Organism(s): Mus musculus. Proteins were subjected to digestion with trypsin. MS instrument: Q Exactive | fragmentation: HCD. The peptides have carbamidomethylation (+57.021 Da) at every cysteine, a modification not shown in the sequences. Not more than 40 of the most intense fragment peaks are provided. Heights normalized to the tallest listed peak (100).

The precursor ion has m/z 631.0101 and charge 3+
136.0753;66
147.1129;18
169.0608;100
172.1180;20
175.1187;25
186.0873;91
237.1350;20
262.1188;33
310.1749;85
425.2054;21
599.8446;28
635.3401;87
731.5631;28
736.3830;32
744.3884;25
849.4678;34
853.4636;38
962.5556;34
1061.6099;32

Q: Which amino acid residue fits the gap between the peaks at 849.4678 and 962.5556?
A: A gap of 113.0878 fits leucine or isoleucine (L/I), residue mass 113.0841.

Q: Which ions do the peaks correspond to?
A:
136.0753 imm(Y)
147.1129 y1
169.0608 b2-NH3
186.0873 b2
237.1350 int VH
262.1188 int FN
310.1749 y2
425.2054 y3
599.8446 y10++
635.3401 y5
736.3830 y6
849.4678 y7
853.4636 y14++
962.5556 y8
1061.6099 y9

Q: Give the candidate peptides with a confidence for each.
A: GQFNFVHVIITPLDYK [high]

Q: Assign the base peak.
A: The annotation at m/z 169.0608 is b2-NH3, which stands for the first 2 residues (GQ), charge 1+ after loss of ammonia.

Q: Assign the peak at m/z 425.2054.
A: The ion y3 gives the peak at m/z 425.2054; it corresponds to the last 3 residues (DYK), charge 1+.

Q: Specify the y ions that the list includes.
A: y1, y2, y3, y5, y6, y7, y8, y9, y10 and y14.

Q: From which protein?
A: Tuberin (Tsc2, Q61037), residues 1666 to 1681 (other genes whose proteins hold it: 1).